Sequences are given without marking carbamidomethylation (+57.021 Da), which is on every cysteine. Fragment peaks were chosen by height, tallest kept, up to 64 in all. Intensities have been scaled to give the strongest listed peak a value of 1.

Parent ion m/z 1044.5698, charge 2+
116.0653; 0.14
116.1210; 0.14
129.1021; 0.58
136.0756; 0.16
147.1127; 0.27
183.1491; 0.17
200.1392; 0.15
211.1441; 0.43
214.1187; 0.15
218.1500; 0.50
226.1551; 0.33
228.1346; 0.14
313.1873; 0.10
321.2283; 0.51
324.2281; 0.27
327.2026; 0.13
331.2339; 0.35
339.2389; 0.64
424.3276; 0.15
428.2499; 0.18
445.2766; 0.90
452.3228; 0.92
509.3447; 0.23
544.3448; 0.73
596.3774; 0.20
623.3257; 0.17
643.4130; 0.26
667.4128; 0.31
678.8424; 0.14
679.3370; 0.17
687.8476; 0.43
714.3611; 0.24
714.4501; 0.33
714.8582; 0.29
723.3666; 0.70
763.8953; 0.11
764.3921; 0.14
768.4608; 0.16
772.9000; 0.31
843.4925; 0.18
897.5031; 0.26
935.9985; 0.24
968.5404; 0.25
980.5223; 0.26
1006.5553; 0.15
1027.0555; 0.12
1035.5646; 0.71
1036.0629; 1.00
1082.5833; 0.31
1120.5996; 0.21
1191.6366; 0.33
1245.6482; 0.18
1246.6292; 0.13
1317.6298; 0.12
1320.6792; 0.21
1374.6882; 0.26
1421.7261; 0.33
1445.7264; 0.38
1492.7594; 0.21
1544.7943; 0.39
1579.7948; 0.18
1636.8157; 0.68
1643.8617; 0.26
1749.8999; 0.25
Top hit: KPLIGSATEANYEAVVNLAK, 99%
Chemical formula: C93H154N24O30
Backbone bonds with an ion: 19 of 19
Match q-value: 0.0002
Explained peaks:
mz,ion
1036.0629,parent-NH3++
452.3228,b4
445.2766,y4
544.3448,y5
1035.5646,parent-H2O++
723.3666,b14++
1636.8157,y16
339.2389,b3
129.1021,y1-H2O
321.2283,b3-H2O
218.1500,y2
211.1441,PL internal
687.8476,b13++
1544.7943,b15
1445.7264,b14
331.2339,y3
1191.6366,y11
226.1551,b2
714.4501,y7
1421.7261,y13
1082.5833,b11
772.9000,b15++
667.4128,b7
714.8582,b14-NH3++
147.1127,y1
324.2281,PLI internal
897.5031,b9
1643.8617,b16
980.5223,y19++
643.4130,y6
1374.6882,b13
968.5404,b10
1749.8999,y17
714.3611,b14-H2O++
935.9985,b18++
509.3447,b5
1320.6792,y12
1492.7594,y14
1120.5996,y10
596.3774,b6
843.4925,y8
428.2499,y4-NH3
1245.6482,b12
1579.7948,y15
679.3370,b13-NH3++
183.1491,PL-CO internal
623.3257,b12++
768.4608,b8
136.0756,imm. Y
200.1392,y2-H2O
1006.5553,y9
214.1187,VN internal
424.3276,a4
764.3921,b15-NH3++
228.1346,NL internal
678.8424,b13-H2O++
327.2026,VNL internal
763.8953,b15-H2O++
313.1873,VVN internal

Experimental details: Enzyme used for proteolysis: trypsin. MS/MS on Orbitrap Exploris 480, fragmentation by HCD.